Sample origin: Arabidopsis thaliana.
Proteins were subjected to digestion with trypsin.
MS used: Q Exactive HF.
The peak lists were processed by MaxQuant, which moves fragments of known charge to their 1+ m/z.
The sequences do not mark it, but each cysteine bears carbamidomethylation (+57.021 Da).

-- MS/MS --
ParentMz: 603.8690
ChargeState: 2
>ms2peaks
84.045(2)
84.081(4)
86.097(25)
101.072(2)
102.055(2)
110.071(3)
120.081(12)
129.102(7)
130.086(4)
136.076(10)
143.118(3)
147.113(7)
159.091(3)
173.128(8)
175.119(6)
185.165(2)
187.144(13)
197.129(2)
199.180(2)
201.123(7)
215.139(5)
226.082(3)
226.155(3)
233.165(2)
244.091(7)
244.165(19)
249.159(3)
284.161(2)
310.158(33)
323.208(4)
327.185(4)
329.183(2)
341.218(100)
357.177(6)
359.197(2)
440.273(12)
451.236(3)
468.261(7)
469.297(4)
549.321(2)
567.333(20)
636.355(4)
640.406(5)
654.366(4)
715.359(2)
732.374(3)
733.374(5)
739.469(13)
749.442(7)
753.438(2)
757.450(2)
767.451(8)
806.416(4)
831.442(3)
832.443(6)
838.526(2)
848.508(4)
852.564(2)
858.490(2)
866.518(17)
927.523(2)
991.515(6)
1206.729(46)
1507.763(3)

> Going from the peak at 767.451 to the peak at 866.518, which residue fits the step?
With a residue mass of 99.068, valine (V) matches the gap of 99.067.

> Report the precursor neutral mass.
The m/z less the proton mass (1.00728), all multiplied by 2, is 1205.723 Da.

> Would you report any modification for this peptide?
Yes, this peptide carries biotinylation on K1.

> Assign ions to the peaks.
[(84.08, "immonium K-17"), (86.10, "immonium L/I"), (129.10, "y1-18"), (130.09, "y1-17"), (147.11, "y1"), (173.13, "int(SI-28)"), (197.13, "int(VP)"), (201.12, "int(SI)"), (226.16, "y2-18"), (244.17, "y2"), (323.21, "y3-18"), (327.19, "a1"), (341.22, "y3"), (440.27, "a2"), (451.24, "b2-17"), (468.26, "b2"), (549.32, "b3-18"), (567.33, "b3"), (636.36, "b4-18"), (640.41, "y6"), (654.37, "b4"), (739.47, "y7"), (749.44, "b5-18"), (767.45, "b5"), (838.53, "a6"), (848.51, "b6-18"), (852.56, "y8"), (866.52, "b6"), (1206.73, "precursor")]

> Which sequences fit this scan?
K[Biotin]LVSIVPPK
Probability: 85%
Could also be: none of these [15%]

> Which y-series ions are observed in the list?
y1, y2, y3, y6, y7 and y8.

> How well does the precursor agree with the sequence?
The mass error is +2.4 ppm, as the calculated m/z is 603.8676.

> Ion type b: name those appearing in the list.
b2, b3, b4, b5 and b6.